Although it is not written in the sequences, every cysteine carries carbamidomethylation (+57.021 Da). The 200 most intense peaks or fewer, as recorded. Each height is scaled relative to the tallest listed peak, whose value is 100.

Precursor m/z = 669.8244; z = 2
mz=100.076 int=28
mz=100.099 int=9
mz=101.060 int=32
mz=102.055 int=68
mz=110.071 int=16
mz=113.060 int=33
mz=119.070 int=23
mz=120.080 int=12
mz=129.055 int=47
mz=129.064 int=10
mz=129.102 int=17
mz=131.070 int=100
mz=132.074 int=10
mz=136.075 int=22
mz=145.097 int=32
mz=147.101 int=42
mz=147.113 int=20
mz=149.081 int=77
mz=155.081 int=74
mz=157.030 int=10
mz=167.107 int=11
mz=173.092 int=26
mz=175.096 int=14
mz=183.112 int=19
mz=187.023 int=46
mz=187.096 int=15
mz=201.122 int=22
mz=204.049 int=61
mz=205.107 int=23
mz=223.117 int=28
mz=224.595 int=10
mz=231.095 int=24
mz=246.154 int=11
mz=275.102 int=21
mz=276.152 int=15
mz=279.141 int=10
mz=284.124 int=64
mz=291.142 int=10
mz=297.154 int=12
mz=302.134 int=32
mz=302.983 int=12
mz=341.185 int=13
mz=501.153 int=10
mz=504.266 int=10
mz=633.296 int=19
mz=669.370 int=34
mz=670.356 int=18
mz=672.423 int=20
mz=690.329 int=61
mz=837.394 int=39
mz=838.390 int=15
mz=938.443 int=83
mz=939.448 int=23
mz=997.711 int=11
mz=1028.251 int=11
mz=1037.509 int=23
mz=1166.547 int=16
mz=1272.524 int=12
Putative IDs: {"ATEVTFGEEVEK": "almost certain, 99%"}
Molecular formula: C58H91N13O23
Bonds covered: 9 of 11
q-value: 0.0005
From protein: Versican core protein (VCAN, P13611)
Fragment ions:
| m/z | ion |
|---|---|
| 147.113 | y(1)+ |
| 276.152 | y(2)+ |
| 504.266 | y(4)+ |
| 633.296 | y(5)+ |
| 690.329 | y(6)+ |
| 837.394 | y(7)+ |
| 938.443 | y(8)+ |
| 1037.509 | y(9)+ |
| 1166.547 | y(10)+ |
| 173.092 | b(2)+ |
| 302.134 | b(3)+ |
| 129.102 | y(1)-H2O+ |
| 155.081 | b(2)-H2O+ |
| 284.124 | b(3)-H2O+ |
| 145.097 | a(2)+ |
| 102.055 | imm. E |
| 120.080 | imm. F |
| 838.390 | y(7)+ 13C |
| 939.448 | y(8)+ 13C |

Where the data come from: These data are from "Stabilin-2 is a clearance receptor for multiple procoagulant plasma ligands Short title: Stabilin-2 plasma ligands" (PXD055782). The biological material was derived from Homo sapiens. Experimental condition: material: cultured cells incubated with human plasma; treatment: human plasma and biotin (TurboID proximity labeling); extract: streptavidin pull-down of biotinylated proteins. Peptides were produced with trypsin as the protease. Peptides were fragmented with HCD and the spectra were recorded on Q Exactive.